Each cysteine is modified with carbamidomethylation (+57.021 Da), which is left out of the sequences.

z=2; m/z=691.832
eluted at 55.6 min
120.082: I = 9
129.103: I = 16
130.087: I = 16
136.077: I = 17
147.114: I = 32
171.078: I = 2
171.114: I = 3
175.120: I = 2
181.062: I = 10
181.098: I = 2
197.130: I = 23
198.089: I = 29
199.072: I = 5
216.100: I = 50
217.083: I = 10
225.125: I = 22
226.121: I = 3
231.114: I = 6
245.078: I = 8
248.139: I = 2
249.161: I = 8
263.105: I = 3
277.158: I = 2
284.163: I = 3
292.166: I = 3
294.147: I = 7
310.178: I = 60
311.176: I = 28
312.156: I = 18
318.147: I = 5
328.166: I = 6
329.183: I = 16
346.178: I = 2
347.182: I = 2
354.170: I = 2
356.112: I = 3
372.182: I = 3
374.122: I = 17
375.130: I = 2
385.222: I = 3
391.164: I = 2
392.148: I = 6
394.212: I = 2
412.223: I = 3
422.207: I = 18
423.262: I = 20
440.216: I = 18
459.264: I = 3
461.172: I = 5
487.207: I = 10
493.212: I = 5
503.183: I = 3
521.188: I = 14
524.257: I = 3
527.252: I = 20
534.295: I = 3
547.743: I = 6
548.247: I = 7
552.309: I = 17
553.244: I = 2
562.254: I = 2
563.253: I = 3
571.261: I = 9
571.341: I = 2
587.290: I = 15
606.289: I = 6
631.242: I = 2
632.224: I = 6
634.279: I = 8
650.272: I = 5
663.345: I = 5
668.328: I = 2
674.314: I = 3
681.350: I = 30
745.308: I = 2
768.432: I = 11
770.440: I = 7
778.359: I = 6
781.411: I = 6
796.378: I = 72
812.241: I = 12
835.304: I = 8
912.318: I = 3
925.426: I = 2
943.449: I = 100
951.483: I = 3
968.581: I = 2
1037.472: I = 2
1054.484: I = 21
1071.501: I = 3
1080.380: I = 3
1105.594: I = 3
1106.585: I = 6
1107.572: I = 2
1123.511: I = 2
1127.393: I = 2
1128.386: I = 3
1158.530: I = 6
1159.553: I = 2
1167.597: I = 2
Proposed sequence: (pyro)-QLSQFDEELYK, 99%
Molecular formula: C63H91N13O22; Theoretical neutral mass: 1381.6402 Da; Bonds covered: 9 of 10; Taxon: Homo sapiens; Measured neutral mass: 1381.649 Da; Order not shown by the fragments: Q1-L2
Explained peaks:
- 120.082: imm(F)
- 129.103: y1-H2O
- 130.087: y1-NH3
- 136.077: imm(Y)
- 147.114: y1
- 197.130: a2
- 198.089: int. SQ-H2O
- 216.100: int. SQ
- 217.083: int. DE-CO
- 225.125: b2
- 245.078: int. DE
- 249.161: int. LY-CO
- 263.105: int. FD
- 277.158: int. LY
- 284.163: a3
- 292.166: y2-H2O
- 294.147: b3-H2O
- 310.178: y2
- 311.176: int. LSQ-H2O
- 312.156: b3
- 329.183: int. LSQ
- 354.170: int. EEL-H2O
- 356.112: int. DEE-H2O
- 372.182: int. EEL
- 374.122: int. DEE
- 391.164: int. QFD
- 392.148: int. FDE
- 412.223: a4
- 422.207: b4-H2O
- 423.262: y3
- 440.216: b4
- 487.207: int. DEEL
- 521.188: int. FDEE
- 527.252: y8-H2O 2+
- 534.295: y4-H2O
- 552.309: y4
- 571.261: y9-NH3 2+
- 587.290: b5
- 663.345: y5-H2O
- 681.350: y5
- 778.359: y6-H2O
- 796.378: y6
- 925.426: y7-H2O
- 943.449: y7
- 1054.484: y8-NH3
- 1071.501: y8
- 1158.530: y9

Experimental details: Organism: Homo sapiens. For these spectra the fragmentation method was HCD.